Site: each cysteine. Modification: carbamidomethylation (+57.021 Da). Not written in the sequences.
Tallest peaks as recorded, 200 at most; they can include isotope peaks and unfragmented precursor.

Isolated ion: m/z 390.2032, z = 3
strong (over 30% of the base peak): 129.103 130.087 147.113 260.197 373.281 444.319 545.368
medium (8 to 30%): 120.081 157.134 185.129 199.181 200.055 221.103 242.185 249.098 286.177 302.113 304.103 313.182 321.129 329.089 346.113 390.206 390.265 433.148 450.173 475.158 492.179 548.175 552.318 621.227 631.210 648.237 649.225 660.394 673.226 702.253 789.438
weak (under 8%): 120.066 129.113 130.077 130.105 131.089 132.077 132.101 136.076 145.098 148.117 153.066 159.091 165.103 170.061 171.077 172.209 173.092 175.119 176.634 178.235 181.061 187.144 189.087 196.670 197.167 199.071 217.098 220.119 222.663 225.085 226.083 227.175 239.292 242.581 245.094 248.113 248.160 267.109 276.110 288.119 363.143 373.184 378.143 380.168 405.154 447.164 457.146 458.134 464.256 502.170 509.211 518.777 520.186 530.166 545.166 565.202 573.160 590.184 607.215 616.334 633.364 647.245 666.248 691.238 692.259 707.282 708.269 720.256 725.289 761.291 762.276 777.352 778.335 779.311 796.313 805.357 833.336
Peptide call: NQHEN[Deamidated]TALLK (99%)
Mods: deamidation on N5 | Elemental formula: C49H81N15O18 | Calculated monoisotopic mass: 1167.5884 Da | Precursor error: -0.5 ppm | Explained intensity: 59% | Backbone bonds with an ion: 7 of 9 | Measured neutral mass: 1167.588 Da | Order taken from the database: N1-H3
Assigned peaks:
129.103: y1-18
130.087: y1-17
131.089: y1-17 13C
145.098: internal-TA-28
147.113: y1
148.117: y1 13C
157.134: internal-AL-28
173.092: internal-TA
185.129: internal-AL
187.144: y3^2
199.181: internal-LL-28
222.663: y4^2
226.083: b2-17
227.175: internal-LL
242.185: y2-18
249.098: internal-HE-18
260.197: y2
267.109: internal-HE
286.177: internal-TAL
288.119: internal-N[Deamidated]TA
363.143: b6^2
373.281: y3
380.168: b3
390.206: prec^3
444.319: y4
509.211: b4
518.777: y9-18^2
545.368: y5
607.215: b5-17
660.394: y6
707.282: b6-18
725.289: b6
789.438: y7

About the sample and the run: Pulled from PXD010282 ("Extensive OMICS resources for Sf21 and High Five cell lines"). The study covers Spodoptera frugiperda and Trichoplusia ni. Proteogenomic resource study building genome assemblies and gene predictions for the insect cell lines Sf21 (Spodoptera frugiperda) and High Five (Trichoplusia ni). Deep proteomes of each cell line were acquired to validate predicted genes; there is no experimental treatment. Conditions of this sample: strain: High Five; material: cells; extract: tryptic peptides, high pH reversed-phase prefractionated; method: MaxQuant Andromeda peak list, HCD FTMS. The protein sample was treated with trypsin for digestion. Fragments with a clear isotope pattern were recalculated as singly charged ions.